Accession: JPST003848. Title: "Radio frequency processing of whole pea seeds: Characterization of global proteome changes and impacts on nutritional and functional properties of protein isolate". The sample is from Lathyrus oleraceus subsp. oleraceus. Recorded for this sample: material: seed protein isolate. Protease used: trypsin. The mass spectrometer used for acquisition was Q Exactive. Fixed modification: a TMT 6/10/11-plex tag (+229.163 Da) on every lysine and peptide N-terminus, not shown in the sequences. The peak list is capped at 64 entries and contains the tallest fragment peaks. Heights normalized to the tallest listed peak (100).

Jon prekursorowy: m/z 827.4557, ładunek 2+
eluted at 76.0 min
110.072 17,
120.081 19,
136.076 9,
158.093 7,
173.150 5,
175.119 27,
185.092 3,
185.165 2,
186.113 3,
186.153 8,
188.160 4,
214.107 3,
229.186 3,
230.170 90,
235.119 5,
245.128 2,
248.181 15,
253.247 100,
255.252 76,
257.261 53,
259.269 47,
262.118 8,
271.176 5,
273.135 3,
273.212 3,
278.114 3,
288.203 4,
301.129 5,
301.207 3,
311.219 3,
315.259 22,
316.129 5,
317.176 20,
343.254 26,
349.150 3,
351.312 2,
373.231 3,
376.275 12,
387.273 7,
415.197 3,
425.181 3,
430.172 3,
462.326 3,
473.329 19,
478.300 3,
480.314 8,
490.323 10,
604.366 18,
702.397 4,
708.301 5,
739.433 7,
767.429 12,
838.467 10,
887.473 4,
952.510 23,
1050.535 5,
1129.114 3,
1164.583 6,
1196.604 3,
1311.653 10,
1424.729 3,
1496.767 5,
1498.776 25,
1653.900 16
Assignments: 175.119: y1, 288.203: y2, 387.273: y3, 702.397: y5, 887.473: y7, 1050.535: y8, 1164.583: y9, 1311.653: y10, 343.254: b1, 490.323: b2, 604.366: b3, 767.429: b4, 838.467: b5, 952.510: b6, 158.093: y1-NH3, 271.176: y2-NH3, 315.259: a1, 462.326: a2, 739.433: a4, 1653.900: prec, 349.150: internal NYA, 415.197: internal WEV, 425.181: internal FNY, 430.172: internal NWE, 120.081: F immonium, 136.076: Y immonium, 230.170: tag ion
Best match: LFNYANWEVLR 0.99
Modifications: only the fixed ones
Molecular formula: C76[13C]4H117N18[15N]O19
Monoisotopic mass: 1652.8878 Da
Backbone bonds with an ion: 9 of 10
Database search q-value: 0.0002
Residues the ladder does not order: W7-E8